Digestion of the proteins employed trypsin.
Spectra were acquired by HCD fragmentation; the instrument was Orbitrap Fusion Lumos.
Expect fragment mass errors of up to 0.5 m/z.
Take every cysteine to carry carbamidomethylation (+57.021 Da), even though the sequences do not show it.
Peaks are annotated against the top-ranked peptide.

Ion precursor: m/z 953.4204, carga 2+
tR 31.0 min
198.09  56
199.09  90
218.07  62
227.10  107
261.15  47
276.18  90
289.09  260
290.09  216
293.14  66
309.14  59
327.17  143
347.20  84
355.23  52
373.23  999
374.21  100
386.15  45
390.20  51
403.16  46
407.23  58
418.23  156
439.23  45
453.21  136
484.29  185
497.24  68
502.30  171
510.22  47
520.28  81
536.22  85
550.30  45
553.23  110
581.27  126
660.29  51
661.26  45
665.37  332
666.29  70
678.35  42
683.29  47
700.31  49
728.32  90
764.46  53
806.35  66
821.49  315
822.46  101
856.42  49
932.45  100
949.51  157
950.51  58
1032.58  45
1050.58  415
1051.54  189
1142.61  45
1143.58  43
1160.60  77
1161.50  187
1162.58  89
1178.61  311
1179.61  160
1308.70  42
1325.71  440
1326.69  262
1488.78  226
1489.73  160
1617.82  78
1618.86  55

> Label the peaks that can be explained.
261.15: a3; 276.18: y2; 289.09: b3; 355.23: y3-H2O; 373.23: y3; 374.21: y3 M+1; 390.20: a4; 418.23: b4; 484.29: y4-H2O; 502.30: y4; 553.23: a5; 581.27: b5; 665.37: y5; 666.29: y5 M+1; 700.31: a6; 728.32: b6; 764.46: y6; 821.49: y7; 822.46: y7 M+1; 856.42: b7; 932.45: y8-NH3; 949.51: y8; 950.51: y8 M+1; 1032.58: y9-H2O; 1050.58: y9; 1051.54: y9 M+1; 1142.61: b10; 1160.60: y10-H2O; 1161.50: y10-NH3; 1162.58: y10-NH3 M+1; 1178.61: y10; 1179.61: y10 M+1; 1308.70: y11-NH3; 1325.71: y11; 1326.69: y11 M+1; 1488.78: y12; 1489.73: y12 M+1; 1617.82: y13; 1618.86: y13 M+1

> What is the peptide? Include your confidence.
AGCEYFQTQGVYEPEK
Chance of being right: 99%
Close rivals: -

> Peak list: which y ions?
y2, y3, y4, y5, y6, y7, y8, y9, y10, y11, y12 and y13.

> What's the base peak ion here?
m/z 373.23 represents y3, namely the last 3 residues (PEK), charge 1+.

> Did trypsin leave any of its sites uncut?
No, none.

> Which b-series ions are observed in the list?
b3, b4, b5, b6, b7 and b10.